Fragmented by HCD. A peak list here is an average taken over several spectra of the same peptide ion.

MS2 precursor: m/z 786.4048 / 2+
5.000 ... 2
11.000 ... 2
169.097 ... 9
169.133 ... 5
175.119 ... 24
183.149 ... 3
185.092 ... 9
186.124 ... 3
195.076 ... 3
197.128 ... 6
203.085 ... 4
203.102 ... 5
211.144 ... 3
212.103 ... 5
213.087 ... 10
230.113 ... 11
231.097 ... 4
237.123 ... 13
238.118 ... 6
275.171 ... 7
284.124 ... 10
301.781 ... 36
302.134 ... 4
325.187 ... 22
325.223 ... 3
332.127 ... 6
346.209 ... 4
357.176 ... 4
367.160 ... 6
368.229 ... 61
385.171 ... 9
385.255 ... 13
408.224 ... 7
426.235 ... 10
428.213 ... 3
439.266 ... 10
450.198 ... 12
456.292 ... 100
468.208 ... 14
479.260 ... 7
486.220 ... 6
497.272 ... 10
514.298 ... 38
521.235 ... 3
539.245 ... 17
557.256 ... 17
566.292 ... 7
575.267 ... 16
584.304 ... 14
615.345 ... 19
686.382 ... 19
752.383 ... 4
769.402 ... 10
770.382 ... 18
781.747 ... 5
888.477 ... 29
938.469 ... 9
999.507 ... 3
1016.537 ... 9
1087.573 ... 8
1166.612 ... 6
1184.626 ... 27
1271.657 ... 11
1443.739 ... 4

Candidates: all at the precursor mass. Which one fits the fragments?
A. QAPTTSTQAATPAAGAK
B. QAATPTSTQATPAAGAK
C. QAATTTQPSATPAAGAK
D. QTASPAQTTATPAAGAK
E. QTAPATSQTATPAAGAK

The peptide is QTASPAQTTATPAAGAK (D). b and y ion matches: 6 for A, 6 for B, 6 for C, 12 for D and 8 for E.

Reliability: 99%
Fragment assignments:
b2-H2O 212.10
b2-NH3 213.09
b2 230.11
y3 275.17
b3-NH3 284.12
y4 346.21
internal TASP 357.18
b5-NH3 468.21
y6-NH3 497.27
y6 514.30
b6-NH3 539.25
y13-NH3^2+ 584.30
y7 615.35
y8 686.38
y10 888.48
y11-NH3 999.51
y11 1016.54
y12 1087.57
y13-H2O 1166.61
y13 1184.63
y14 1271.66
y16 1443.74